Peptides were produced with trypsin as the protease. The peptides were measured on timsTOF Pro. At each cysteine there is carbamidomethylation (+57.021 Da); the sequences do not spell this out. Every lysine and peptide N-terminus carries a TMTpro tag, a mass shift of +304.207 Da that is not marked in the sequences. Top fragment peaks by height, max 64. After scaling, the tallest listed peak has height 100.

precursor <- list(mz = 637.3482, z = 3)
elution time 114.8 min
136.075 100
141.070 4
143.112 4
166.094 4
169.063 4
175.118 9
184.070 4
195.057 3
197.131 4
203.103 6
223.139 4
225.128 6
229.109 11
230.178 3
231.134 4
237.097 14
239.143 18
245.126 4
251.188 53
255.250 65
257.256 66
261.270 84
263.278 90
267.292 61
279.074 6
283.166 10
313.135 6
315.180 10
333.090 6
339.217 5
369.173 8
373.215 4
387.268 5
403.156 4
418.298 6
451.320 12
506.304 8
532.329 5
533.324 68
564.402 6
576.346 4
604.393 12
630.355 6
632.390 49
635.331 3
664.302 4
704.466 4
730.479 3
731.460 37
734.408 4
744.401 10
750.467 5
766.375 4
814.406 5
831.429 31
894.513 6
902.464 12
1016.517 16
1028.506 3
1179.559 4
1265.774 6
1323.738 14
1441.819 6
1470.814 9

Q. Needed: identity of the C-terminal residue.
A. R = arginine.

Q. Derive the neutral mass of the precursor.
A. Using (m/z − 1.00728) × 3, the mass is 1909.023 Da.

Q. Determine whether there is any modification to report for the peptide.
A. No.

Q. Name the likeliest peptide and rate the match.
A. IDVVYNASNNELVR (99%)

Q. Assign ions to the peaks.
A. {"136.075": "imm. Y", "533.324": "b2+", "632.390": "b3+", "731.460": "b4+", "831.429": "y7+", "1016.517": "y9+", "902.464": "y8+", "604.393": "a3+", "744.401": "y6+", "175.118": "y1+", "894.513": "b5+", "418.298": "b1+", "630.355": "y5+", "387.268": "y3+", "814.406": "y7-NH3+", "1179.559": "y10+"}